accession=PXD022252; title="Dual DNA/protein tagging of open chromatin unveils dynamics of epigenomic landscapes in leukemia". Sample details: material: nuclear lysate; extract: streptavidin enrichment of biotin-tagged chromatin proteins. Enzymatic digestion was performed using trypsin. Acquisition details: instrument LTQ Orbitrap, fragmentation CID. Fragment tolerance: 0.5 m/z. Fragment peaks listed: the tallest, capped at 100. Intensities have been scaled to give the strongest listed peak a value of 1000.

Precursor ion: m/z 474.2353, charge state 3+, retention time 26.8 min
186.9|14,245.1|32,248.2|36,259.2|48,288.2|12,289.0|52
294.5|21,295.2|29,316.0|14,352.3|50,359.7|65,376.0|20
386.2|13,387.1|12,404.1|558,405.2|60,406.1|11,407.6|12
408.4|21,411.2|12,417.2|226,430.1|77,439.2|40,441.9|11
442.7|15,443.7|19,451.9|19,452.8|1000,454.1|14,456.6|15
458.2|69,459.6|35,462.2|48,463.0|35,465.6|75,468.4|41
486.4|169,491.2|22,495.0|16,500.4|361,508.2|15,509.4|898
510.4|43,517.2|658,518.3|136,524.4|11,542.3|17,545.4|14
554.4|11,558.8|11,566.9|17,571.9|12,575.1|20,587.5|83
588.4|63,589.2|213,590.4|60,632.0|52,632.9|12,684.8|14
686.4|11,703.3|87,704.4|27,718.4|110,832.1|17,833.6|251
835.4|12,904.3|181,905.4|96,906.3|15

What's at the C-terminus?
That is arginine (R).

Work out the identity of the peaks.
ion	m/z
y4²⁺	259.2
y2	289.0
y5²⁺	294.5
y6²⁺	352.3
y3	404.1
y3 13C	405.2
b5²⁺ or y7²⁺	417.2
b6²⁺	452.8
b2	458.2
precursor-H2O³⁺	468.4
b7-H2O²⁺	500.4
b7²⁺	509.4
y4	517.2
y4 13C	518.3
b3	589.2
b3 13C	590.4
y6	703.3
y6 13C	704.4
b4	718.4
b5	833.6
b6	904.3
b6 13C	905.4

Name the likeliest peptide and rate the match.
(tmt)-DIMEDAIDNR - 99%

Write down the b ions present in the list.
b2, b3, b4, b5, b6 and b7.

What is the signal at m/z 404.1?
Ion: y3. m/z: 404.1. Corresponds to the last 3 residues (DNR), charge 1+.